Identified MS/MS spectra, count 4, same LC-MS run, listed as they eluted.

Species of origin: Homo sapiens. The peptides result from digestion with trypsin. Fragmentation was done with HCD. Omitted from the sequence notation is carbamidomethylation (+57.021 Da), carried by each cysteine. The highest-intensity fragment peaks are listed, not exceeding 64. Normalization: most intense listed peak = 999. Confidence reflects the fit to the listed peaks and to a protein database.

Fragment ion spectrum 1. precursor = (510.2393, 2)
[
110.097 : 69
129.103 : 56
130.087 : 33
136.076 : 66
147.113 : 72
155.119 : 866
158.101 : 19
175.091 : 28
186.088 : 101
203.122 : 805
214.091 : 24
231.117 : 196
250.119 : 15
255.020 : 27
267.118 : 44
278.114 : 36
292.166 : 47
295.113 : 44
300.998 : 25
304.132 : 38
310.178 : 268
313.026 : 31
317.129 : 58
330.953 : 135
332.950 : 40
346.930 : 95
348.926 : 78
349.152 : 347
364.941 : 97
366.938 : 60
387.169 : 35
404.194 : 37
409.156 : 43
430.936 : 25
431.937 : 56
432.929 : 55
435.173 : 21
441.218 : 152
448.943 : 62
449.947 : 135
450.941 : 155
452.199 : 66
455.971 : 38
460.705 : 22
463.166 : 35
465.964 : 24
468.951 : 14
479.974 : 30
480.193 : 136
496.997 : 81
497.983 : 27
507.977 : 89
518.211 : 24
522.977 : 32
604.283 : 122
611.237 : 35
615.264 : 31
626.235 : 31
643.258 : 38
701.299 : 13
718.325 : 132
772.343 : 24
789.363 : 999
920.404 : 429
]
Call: VMANYMYK, 99%
Ion assignments:
[
110.097 : 69 <?>
129.103 : 56 <y1-H2O>
130.087 : 33 <y1-NH3>
136.076 : 66 <imm(Y)>
147.113 : 72 <y1>
155.119 : 866 <?>
158.101 : 19 <?>
175.091 : 28 <?>
186.088 : 101 <int AN>
203.122 : 805 <a2>
214.091 : 24 <?>
231.117 : 196 <b2>
250.119 : 15 <int NY-CO>
255.020 : 27 <?>
267.118 : 44 <int YM-CO>
278.114 : 36 <int NY>
292.166 : 47 <y2-H2O>
295.113 : 44 <int YM>
300.998 : 25 <?>
304.132 : 38 <?>
310.178 : 268 <y2>
313.026 : 31 <?>
317.129 : 58 <int MAN>
330.953 : 135 <?>
332.950 : 40 <?>
346.930 : 95 <?>
348.926 : 78 <?>
349.152 : 347 <int ANY>
364.941 : 97 <?>
366.938 : 60 <?>
387.169 : 35 <?>
404.194 : 37 <?>
409.156 : 43 <int NYM>
430.936 : 25 <?>
431.937 : 56 <?>
432.929 : 55 <?>
435.173 : 21 <?>
441.218 : 152 <y3>
448.943 : 62 <?>
449.947 : 135 <?>
450.941 : 155 <?>
452.199 : 66 <?>
455.971 : 38 <?>
460.705 : 22 <y7^2+>
463.166 : 35 <?>
465.964 : 24 <?>
468.951 : 14 <?>
479.974 : 30 <?>
480.193 : 136 <int MANY>
496.997 : 81 <?>
497.983 : 27 <?>
507.977 : 89 <?>
518.211 : 24 <?>
522.977 : 32 <?>
604.283 : 122 <y4>
611.237 : 35 <?>
615.264 : 31 <?>
626.235 : 31 <?>
643.258 : 38 <?>
701.299 : 13 <y5-NH3>
718.325 : 132 <y5>
772.343 : 24 <y6-NH3>
789.363 : 999 <y6>
920.404 : 429 <y7>
]

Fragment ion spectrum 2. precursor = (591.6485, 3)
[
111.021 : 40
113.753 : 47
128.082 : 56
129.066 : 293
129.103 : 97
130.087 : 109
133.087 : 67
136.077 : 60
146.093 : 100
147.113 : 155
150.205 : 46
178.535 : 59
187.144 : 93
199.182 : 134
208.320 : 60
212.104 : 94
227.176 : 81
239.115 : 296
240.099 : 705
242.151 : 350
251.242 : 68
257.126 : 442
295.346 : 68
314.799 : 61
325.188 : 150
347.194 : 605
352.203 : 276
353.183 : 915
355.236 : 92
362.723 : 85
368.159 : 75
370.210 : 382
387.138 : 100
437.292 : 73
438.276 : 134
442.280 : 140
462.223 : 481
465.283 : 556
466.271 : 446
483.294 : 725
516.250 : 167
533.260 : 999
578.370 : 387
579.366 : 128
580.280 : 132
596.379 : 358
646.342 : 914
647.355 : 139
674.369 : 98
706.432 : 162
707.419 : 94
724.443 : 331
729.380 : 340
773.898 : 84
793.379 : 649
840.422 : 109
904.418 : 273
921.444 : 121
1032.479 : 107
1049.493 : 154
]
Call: QQLLLQQQM[Oxidation]LADAEK, 99%
Ion assignments:
[
111.021 : 40 <?>
113.753 : 47 <?>
128.082 : 56 <?>
129.066 : 293 <?>
129.103 : 97 <y1-H2O>
130.087 : 109 <y1-NH3>
133.087 : 67 <?>
136.077 : 60 <?>
146.093 : 100 <?>
147.113 : 155 <y1>
150.205 : 46 <?>
178.535 : 59 <?>
187.144 : 93 <?>
199.182 : 134 <int LL-CO>
208.320 : 60 <?>
212.104 : 94 <?>
227.176 : 81 <int LL>
239.115 : 296 <b2-H2O>
240.099 : 705 <b2-NH3>
242.151 : 350 <int QL>
251.242 : 68 <?>
257.126 : 442 <b2>
295.346 : 68 <?>
314.799 : 61 <?>
325.188 : 150 <?>
347.194 : 605 <y3>
352.203 : 276 <b3-H2O>
353.183 : 915 <b3-NH3>
355.236 : 92 <int QLL>
362.723 : 85 <?>
368.159 : 75 <?>
370.210 : 382 <b3>
387.138 : 100 <?>
437.292 : 73 <?>
438.276 : 134 <?>
442.280 : 140 <?>
462.223 : 481 <y4>
465.283 : 556 <b4-H2O>
466.271 : 446 <b4-NH3>
483.294 : 725 <b4>
516.250 : 167 <y9-H2O^2+>
533.260 : 999 <y5>
578.370 : 387 <b5-H2O>
579.366 : 128 <?>
580.280 : 132 <y10-H2O^2+>
596.379 : 358 <b5>
646.342 : 914 <y6>
647.355 : 139 <?>
674.369 : 98 <?>
706.432 : 162 <b6-H2O>
707.419 : 94 <?>
724.443 : 331 <b6>
729.380 : 340 <y7-CH4SO>
773.898 : 84 <?>
793.379 : 649 <y7>
840.422 : 109 <?>
904.418 : 273 <y8-NH3>
921.444 : 121 <y8>
1032.479 : 107 <y9-NH3>
1049.493 : 154 <y9>
]

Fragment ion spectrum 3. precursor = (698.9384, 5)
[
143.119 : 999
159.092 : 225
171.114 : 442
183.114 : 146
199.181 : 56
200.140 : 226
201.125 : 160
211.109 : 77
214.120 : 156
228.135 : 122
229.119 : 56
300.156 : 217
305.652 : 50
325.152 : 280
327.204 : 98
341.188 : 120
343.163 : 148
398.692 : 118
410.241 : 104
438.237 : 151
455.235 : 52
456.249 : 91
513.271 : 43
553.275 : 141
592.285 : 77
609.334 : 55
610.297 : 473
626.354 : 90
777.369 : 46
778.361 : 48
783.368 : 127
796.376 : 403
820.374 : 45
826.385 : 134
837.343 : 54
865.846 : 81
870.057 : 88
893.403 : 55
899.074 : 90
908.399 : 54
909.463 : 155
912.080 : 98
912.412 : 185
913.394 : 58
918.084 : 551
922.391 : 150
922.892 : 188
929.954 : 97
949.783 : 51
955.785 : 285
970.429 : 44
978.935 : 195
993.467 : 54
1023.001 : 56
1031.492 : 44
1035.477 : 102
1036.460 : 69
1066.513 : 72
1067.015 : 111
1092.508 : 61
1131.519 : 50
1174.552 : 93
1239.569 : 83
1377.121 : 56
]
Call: GIEVNLLGSMESESWGHRGEENGLLWGPDGHK, 99%
Ion assignments:
[
143.119 : 999 <a2>
159.092 : 225 <imm(W)>
171.114 : 442 <b2>
183.114 : 146 <?>
199.181 : 56 <?>
200.140 : 226 <int NL-CO>
201.125 : 160 <int EV-CO>
211.109 : 77 <int EV-H2O>
214.120 : 156 <int VN>
228.135 : 122 <int NL>
229.119 : 56 <int EV>
300.156 : 217 <b3>
305.652 : 50 <y6^2+>
325.152 : 280 <int EVN-H2O>
327.204 : 98 <int VNL>
341.188 : 120 <?>
343.163 : 148 <int EVN>
398.692 : 118 <y7^2+>
410.241 : 104 <?>
438.237 : 151 <?>
455.235 : 52 <y8^2+>
456.249 : 91 <int IEVN>
513.271 : 43 <b5>
553.275 : 141 <y5>
592.285 : 77 <y6-H2O>
609.334 : 55 <b6-NH3>
610.297 : 473 <y6>
626.354 : 90 <b6>
777.369 : 46 <?>
778.361 : 48 <y7-H2O>
783.368 : 127 <y21^3+>
796.376 : 403 <y7>
820.374 : 45 <?>
826.385 : 134 <y22^3+>
837.343 : 54 <?>
865.846 : 81 <?>
870.057 : 88 <y23^3+>
893.403 : 55 <?>
899.074 : 90 <y24^3+>
908.399 : 54 <?>
909.463 : 155 <y8>
912.080 : 98 <?>
912.412 : 185 <?>
913.394 : 58 <?>
918.084 : 551 <y25^3+>
922.391 : 150 <?>
922.892 : 188 <?>
929.954 : 97 <y17^2+>
949.783 : 51 <?>
955.785 : 285 <y26^3+>
970.429 : 44 <?>
978.935 : 195 <?>
993.467 : 54 <y27^3+>
1023.001 : 56 <y18^2+>
1031.492 : 44 <y28^3+>
1035.477 : 102 <?>
1036.460 : 69 <?>
1066.513 : 72 <y19^2+>
1067.015 : 111 <y19^2+ isotope>
1092.508 : 61 <?>
1131.519 : 50 <?>
1174.552 : 93 <y21^2+>
1239.569 : 83 <?>
1377.121 : 56 <?>
]

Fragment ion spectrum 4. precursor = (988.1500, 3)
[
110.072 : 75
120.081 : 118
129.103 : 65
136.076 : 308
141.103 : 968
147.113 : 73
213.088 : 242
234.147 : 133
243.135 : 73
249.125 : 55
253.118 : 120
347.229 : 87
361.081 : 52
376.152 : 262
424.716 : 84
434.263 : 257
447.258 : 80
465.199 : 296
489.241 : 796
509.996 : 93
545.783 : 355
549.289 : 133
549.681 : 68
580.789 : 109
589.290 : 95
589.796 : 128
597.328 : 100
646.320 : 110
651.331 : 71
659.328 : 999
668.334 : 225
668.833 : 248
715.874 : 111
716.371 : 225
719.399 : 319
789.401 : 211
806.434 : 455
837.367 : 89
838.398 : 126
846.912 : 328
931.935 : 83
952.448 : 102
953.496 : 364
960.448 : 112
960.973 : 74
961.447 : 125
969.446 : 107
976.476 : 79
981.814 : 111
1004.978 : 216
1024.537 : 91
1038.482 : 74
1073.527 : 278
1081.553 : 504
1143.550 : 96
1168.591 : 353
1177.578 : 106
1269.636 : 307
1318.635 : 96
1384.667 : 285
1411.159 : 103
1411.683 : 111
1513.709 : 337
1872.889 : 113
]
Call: [Acetyl]-VLDLDHNEISGTIEDTSGAFSGLDSLSK, 99%
Ion assignments:
[
110.072 : 75 <imm(H)>
120.081 : 118 <imm(F)>
129.103 : 65 <y1-H2O>
136.076 : 308 <?>
141.103 : 968 <?>
147.113 : 73 <y1>
213.088 : 242 <?>
234.147 : 133 <y2>
243.135 : 73 <int EI>
249.125 : 55 <?>
253.118 : 120 <?>
347.229 : 87 <y3>
361.081 : 52 <?>
376.152 : 262 <?>
424.716 : 84 <?>
434.263 : 257 <y4>
447.258 : 80 <?>
465.199 : 296 <?>
489.241 : 796 <?>
509.996 : 93 <?>
545.783 : 355 <?>
549.289 : 133 <y5>
549.681 : 68 <?>
580.789 : 109 <b10-H2O^2+>
589.290 : 95 <?>
589.796 : 128 <b10^2+>
597.328 : 100 <?>
646.320 : 110 <?>
651.331 : 71 <?>
659.328 : 999 <?>
668.334 : 225 <?>
668.833 : 248 <b12^2+>
715.874 : 111 <?>
716.371 : 225 <b13-H2O^2+>
719.399 : 319 <y7>
789.401 : 211 <y8-NH3>
806.434 : 455 <y8>
837.367 : 89 <?>
838.398 : 126 <b15-H2O^2+>
846.912 : 328 <?>
931.935 : 83 <?>
952.448 : 102 <?>
953.496 : 364 <y9>
960.448 : 112 <b8-H2O>
960.973 : 74 <?>
961.447 : 125 <b18-NH3^2+>
969.446 : 107 <?>
976.476 : 79 <?>
981.814 : 111 <?>
1004.978 : 216 <?>
1024.537 : 91 <y10>
1038.482 : 74 <?>
1073.527 : 278 <b9-H2O>
1081.553 : 504 <y11>
1143.550 : 96 <?>
1168.591 : 353 <y12>
1177.578 : 106 <?>
1269.636 : 307 <y13>
1318.635 : 96 <b12-H2O>
1384.667 : 285 <y14>
1411.159 : 103 <y27^2+>
1411.683 : 111 <?>
1513.709 : 337 <y15>
1872.889 : 113 <?>
]